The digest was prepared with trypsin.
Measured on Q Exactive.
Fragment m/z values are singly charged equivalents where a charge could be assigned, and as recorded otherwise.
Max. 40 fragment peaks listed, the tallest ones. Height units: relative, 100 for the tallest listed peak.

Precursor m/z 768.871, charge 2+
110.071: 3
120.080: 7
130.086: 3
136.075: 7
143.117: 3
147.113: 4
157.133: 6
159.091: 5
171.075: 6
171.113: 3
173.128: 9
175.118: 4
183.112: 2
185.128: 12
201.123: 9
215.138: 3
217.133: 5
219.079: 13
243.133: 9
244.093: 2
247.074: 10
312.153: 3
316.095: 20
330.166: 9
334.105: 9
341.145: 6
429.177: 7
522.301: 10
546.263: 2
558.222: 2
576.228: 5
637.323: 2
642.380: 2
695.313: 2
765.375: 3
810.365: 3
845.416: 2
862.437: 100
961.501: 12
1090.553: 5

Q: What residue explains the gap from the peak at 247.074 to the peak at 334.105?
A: They sit 87.031 apart, and that matches serine (S) (residue mass 87.032).

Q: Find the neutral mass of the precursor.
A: 1535.727 Da, the result of (m/z minus 1.00728) times 2.

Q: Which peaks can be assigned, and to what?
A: {"862.437": "y8", "316.095": "b3-H2O", "219.079": "a2", "961.501": "y9", "247.074": "b2", "522.301": "y4", "173.128": "internal-SL-CO", "243.133": "internal-LE", "334.105": "b3", "201.123": "internal-SL", "330.166": "internal-SLE", "120.080": "immonium F", "429.177": "b4-H2O", "341.145": "internal-PGAD", "1090.553": "y10", "576.228": "b5", "175.118": "y1", "215.138": "internal-LE-CO", "312.153": "internal-SLE-H2O", "765.375": "y7", "244.093": "internal-GAD", "637.323": "y5", "183.112": "internal-SL-H2O", "558.222": "b5-H2O", "845.416": "y8-NH3"}

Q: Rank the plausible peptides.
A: DMSLEVPGADVFTR, 0.99

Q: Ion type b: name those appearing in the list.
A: b2, b3 and b5.

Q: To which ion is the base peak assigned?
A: At m/z 862.437 the ion is y8, which denotes the last 8 residues (PGADVFTR), charge 1+.

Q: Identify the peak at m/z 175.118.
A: The annotation at m/z 175.118 is y1, which stands for the last residue (R), charge 1+.

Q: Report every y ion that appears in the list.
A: y1, y4, y5, y7, y8, y9 and y10.